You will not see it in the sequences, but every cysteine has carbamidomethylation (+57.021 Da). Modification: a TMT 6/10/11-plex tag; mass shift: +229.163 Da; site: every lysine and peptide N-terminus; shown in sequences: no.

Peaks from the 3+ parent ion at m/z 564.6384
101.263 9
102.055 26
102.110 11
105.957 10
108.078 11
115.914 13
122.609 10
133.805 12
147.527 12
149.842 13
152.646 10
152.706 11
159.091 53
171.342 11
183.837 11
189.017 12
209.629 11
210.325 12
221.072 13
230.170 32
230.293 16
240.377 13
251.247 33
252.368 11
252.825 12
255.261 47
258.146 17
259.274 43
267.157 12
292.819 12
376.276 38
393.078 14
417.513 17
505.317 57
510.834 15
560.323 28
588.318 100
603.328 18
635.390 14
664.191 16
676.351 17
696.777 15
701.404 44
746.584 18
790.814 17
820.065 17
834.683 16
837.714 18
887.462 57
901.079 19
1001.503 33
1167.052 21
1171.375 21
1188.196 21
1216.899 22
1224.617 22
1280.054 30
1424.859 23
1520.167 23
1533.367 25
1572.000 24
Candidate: QTEIADNWEK
Certainty: 0.99
Modifications: only the fixed ones; Precursor mass error: +0.1 ppm; Share of listed intensity explained: 35%; Backbone bonds with an ion: 6 of 9; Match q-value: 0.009; Taxon: Mytilus galloprovincialis
Fragment annotation: 102.055 (Imm-E); 159.091 (Imm-W); 230.170 (cleaved tag); 376.276 (y1+); 505.317 (y2+); 560.323 (a3+); 588.318 (b3+); 701.404 (b4+); 887.462 (b6+); 1001.503 (b7+)

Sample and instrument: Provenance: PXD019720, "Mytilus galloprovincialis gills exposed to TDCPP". This one is from Mytilus galloprovincialis. Conditions of this sample: run type: fraction series; material: gills; mixed conditions: control, solvent control (acetone) and TDCPP 10 µg/L at 7 and 28 days; extract: high pH reversed-phase peptide fraction; fraction: fraction 3. Cleaved with trypsin. Run on LTQ Orbitrap Elite.